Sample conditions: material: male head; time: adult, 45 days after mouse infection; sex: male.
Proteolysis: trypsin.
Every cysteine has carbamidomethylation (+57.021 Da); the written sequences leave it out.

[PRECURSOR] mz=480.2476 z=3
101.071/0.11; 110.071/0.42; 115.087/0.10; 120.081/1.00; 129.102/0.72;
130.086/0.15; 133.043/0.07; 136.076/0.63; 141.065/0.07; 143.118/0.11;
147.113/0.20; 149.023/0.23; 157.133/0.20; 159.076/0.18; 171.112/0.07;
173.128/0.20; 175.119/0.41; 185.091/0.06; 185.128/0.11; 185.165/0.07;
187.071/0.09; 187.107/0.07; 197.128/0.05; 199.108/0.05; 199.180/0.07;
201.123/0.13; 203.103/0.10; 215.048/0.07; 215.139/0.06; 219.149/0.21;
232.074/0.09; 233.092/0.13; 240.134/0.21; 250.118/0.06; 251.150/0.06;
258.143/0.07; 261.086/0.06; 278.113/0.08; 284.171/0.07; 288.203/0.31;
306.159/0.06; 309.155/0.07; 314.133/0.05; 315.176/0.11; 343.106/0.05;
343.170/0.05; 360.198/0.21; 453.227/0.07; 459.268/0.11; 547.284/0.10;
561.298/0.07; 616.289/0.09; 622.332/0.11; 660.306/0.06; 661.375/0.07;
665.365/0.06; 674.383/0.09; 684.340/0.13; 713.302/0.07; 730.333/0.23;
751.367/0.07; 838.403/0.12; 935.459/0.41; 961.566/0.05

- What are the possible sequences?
  - FVEKPSEYVANR - 99%

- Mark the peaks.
  175.119  y(1)
360.198  y(3)
459.268  y(4)
622.332  y(5)
751.367  y(6)
838.403  y(7)
935.459  y(8)
343.170  y(3)-NH3
219.149  a(2)
314.133  int PSE
120.081  immonium F
136.076  immonium Y